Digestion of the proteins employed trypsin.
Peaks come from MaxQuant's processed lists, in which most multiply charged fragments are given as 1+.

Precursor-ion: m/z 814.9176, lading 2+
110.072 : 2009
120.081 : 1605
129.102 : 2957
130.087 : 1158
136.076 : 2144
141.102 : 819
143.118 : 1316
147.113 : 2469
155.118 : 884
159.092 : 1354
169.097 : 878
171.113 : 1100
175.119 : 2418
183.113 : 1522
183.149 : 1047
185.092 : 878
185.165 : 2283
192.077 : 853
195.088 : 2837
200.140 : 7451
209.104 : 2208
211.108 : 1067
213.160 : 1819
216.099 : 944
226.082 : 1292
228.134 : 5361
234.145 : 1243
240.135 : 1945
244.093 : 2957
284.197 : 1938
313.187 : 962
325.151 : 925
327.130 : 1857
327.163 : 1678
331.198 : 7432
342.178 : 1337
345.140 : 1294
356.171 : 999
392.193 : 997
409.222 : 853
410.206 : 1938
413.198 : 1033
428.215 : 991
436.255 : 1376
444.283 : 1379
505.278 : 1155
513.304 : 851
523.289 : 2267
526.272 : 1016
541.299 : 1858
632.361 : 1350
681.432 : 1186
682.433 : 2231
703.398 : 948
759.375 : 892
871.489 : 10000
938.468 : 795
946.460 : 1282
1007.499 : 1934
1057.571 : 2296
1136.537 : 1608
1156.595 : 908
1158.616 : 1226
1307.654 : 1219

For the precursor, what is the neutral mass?
Taking the proton mass 1.00728 off the m/z and then multiplying by 2 gives 1627.821 Da.

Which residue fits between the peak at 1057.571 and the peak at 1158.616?
Subtraction gives 101.045, which matches the residue mass of threonine (T) (101.048).

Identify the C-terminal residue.
That is lysine (K).

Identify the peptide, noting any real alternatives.
NLNETWPAASTLPSK [confident, 99%]

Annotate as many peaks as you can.
147.113	y1
234.145	y2
331.198	y3
444.283	y4
632.361	y6
703.398	y7
871.489	y9
1057.571	y10
1158.616	y11
228.134	b2
342.178	b3
129.102	y1-H2O
130.087	y1-NH3
313.187	y3-H2O
211.108	b2-NH3
325.151	b3-NH3
200.140	a2
141.102	internal PA-CO
169.097	internal PA
185.092	internal PS
216.099	internal NE-CO
226.082	internal NE-H2O
240.135	internal PAA
244.093	internal NE
327.130	internal NET-H2O
345.140	internal NET
428.215	internal PAAST
541.299	internal PAASTL
159.092	W immonium